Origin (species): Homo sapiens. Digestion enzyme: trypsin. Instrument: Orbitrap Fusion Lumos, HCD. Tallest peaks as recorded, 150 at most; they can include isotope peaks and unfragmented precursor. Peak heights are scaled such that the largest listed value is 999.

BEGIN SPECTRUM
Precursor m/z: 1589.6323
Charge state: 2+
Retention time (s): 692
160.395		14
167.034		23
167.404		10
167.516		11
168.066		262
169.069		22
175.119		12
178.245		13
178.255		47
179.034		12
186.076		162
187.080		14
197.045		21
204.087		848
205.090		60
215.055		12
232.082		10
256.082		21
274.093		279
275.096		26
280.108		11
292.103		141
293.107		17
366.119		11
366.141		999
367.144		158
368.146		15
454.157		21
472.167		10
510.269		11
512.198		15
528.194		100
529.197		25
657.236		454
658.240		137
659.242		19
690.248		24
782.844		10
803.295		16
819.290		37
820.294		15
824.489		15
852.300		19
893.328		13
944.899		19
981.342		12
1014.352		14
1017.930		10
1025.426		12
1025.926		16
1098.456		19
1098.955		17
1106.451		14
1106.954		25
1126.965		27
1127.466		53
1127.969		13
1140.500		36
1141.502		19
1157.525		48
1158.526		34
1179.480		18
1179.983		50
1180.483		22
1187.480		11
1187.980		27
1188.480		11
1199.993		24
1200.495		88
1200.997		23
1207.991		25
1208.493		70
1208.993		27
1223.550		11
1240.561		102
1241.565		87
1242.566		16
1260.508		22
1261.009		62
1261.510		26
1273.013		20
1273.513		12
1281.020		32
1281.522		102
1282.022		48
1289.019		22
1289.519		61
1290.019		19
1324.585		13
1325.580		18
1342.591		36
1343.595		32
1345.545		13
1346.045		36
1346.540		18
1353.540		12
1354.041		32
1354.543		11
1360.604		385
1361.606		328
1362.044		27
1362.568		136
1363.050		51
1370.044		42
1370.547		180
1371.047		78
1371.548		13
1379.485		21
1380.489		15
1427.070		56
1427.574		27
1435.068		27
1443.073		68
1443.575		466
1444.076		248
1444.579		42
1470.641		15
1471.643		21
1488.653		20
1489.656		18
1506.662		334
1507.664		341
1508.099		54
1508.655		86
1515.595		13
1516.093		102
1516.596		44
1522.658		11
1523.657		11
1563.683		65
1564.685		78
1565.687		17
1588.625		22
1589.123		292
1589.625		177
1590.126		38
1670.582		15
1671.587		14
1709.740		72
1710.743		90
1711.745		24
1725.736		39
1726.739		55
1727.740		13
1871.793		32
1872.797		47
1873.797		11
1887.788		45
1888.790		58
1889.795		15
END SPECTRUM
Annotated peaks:
  168.066 HexNAc-2H2O
  169.069 HexNAc-2H2O M+1
  175.119 y1+
  186.076 HexNAc-H2O
  187.080 HexNAc-H2O M+1
  204.087 HexNAc
  205.090 HexNAc M+1
  274.093 NeuAc-H2O
  275.096 NeuAc-H2O M+1
  292.103 NeuAc
  293.107 NeuAc M+1
  366.141 HexHexNAc
  367.144 HexHexNAc M+1
  368.146 HexHexNAc M+2
  510.269 y4+
  512.198 HexHexNAcFuc
  528.194 Hex2HexNAc
  529.197 Hex2HexNAc M+1
  657.236 HexHexNAcNeuAc
  658.240 HexHexNAcNeuAc M+1
  659.242 HexHexNAcNeuAc M+2
  1025.426 Y5++
  1025.926 Y5++ M+1
  1157.525 Y0+
  1158.526 Y0+ M+1
  1360.604 Y1+
  1361.606 Y1+ M+1
  1506.662 Y1+Fuc+
  1507.664 Y1+Fuc+ M+1
  1508.655 Y1+Fuc+ M+2
  1563.683 Y2+
  1564.685 Y2+ M+1
  1565.687 Y2+ M+2
  1588.625 p++
  1589.123 p++ M+1
  1589.625 p++ M+2
  1590.126 p++ M+3
  1709.740 Y2+Fuc+
  1710.743 Y2+Fuc+ M+1
  1711.745 Y2+Fuc+ M+2
  1725.736 Y3+
  1726.739 Y3+ M+1
  1727.740 Y3+ M+2
  1887.788 Y4+
  1888.790 Y4+ M+1
  1889.795 Y4+ M+2
Top candidate: EEQFN(HexNAc3Hex6Fuc1NeuAc1)STFR isolated at M+2 (good)
Chemical formula: C127H198N18O75 | Explained intensity: 63% | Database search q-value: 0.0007 | From protein: Immunoglobulin heavy constant gamma 2 (IGHG2, P01859) | Residues: 172-180 | Protein's organism: Homo sapiens